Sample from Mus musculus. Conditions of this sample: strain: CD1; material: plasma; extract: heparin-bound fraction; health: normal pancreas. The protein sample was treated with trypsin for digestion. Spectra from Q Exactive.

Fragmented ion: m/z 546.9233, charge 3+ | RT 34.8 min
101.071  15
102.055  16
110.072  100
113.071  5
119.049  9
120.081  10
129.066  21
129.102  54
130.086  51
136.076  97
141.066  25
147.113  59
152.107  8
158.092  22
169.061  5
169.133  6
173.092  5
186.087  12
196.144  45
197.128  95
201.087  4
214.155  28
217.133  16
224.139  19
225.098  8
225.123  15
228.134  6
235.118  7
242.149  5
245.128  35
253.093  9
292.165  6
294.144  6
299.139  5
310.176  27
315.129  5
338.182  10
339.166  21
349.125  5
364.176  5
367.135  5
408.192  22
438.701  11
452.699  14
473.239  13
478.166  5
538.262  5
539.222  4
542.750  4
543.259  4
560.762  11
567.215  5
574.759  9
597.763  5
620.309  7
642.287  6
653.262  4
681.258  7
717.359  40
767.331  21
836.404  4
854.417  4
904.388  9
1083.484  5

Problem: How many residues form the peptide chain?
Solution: 13 residues.

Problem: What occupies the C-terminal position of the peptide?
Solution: Lysine (K)

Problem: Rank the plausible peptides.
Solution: QLNAENDHPFYYK
Estimated probability: 0.99
Next best: nothing close

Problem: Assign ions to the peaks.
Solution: 110.072: immonium H, 136.076: immonium Y, 147.113: y1, 129.102: y1-H2O, 130.086: y1-NH3, 717.359: y5, 245.128: PF internal, 214.155: a2, 310.176: y2, 158.092: NA-CO internal, 408.192: PFY internal, 339.166: b3-NH3, 767.331: b7-H2O, 224.139: b2-H2O, 217.133: PF-CO internal, 102.055: immonium E, 225.123: b2-NH3, 101.071: a1, 452.699: b8-H2O++, 473.239: y3, 186.087: NA internal, 338.182: b3-H2O, 120.081: immonium F, 253.093: DH internal, 904.388: b8-H2O, 574.759: b10-H2O++, 225.098: DH-CO internal, 620.309: y4, 235.118: HP internal, 228.134: LN internal, 642.287: y10++, 292.165: y2-H2O, 315.129: NAE internal, 367.135: NDH internal, 538.262: b5-H2O, 173.092: AE-CO internal, 242.149: b2, 1083.484: y8, 597.763: y9-H2O++, 201.087: AE internal, 854.417: y6

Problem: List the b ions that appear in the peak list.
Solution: b2.

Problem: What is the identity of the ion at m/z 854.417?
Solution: The signal at m/z 854.417 corresponds to y6, namely the last 6 residues (HPFYYK), charge 1+.